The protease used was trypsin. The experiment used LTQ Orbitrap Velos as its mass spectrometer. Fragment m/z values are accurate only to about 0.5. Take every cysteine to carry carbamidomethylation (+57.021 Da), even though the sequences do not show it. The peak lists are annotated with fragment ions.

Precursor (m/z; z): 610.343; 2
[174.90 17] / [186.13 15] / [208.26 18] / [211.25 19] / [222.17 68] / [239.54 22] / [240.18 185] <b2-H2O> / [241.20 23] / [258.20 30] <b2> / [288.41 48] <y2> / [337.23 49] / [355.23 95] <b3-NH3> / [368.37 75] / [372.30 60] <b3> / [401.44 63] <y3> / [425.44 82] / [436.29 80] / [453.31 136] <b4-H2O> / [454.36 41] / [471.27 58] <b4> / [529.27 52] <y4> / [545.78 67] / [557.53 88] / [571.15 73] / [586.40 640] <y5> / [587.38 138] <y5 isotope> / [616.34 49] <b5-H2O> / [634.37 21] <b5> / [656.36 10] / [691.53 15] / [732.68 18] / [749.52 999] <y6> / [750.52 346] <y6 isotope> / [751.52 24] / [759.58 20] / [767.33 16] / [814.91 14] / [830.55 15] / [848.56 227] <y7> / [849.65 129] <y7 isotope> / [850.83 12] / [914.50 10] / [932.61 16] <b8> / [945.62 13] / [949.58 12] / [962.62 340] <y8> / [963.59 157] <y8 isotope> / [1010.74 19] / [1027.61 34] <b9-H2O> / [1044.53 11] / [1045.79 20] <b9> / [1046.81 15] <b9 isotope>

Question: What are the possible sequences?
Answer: EKNVYGQILR
Match confidence: confident

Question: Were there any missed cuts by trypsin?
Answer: The enzyme failed to cut after K2, giving a count of 1.

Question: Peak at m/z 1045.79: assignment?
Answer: It is b9 at m/z 1045.79: the first 9 residues (EKNVYGQIL), charge 1+.